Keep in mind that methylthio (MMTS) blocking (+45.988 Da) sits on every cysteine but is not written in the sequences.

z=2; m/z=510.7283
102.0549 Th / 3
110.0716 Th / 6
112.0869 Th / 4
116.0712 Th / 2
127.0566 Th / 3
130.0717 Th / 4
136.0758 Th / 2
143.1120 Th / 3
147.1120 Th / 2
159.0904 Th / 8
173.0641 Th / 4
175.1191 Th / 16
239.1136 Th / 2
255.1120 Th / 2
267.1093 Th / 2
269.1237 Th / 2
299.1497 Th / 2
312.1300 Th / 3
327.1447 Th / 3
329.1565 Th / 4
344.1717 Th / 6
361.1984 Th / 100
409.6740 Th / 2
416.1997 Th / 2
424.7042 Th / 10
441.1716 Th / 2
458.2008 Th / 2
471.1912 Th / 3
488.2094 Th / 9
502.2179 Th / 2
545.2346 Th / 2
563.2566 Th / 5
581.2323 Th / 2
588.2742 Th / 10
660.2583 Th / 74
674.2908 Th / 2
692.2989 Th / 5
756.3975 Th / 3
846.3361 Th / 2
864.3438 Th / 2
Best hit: GDRESDWR
Confidence in the match: 99%
Formula: C41H61N15O16
Matched intensity: 80%
Cleavages seen: 6 of 7
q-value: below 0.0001
Protein: Heteroous nuclear ribonucleoprotein A2/B1 (HNRNPA2B1, Q5ZME1)
Observed mass: 1019.442 Da
Order not shown by the fragments: G1-D2
Fragment annotation:
ion	m/z
imm. E	102.0549
imm. R-NH3	112.0869
imm. W	159.0904
y1	175.1191
b3-NH3	312.1300
b3	329.1565
y2-NH3	344.1717
y2	361.1984
y6(2+)	424.7042
b4-NH3	441.1716
b4	458.2008
internal DRES	488.2094
precursor-NH3(2+)	502.2179
b5	545.2346
y4	563.2566
b6	660.2583
y5-H2O	674.2908
y5	692.2989
b7	846.3361

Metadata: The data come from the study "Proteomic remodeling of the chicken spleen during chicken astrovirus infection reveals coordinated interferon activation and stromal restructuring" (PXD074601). Sample source (organism): Gallus gallus. Conditions of this sample: strain: specific-pathogen-free White Leghorn; material: spleen; time: 4 days post-infection. The digestion used trypsin. Instrument: Q Exactive.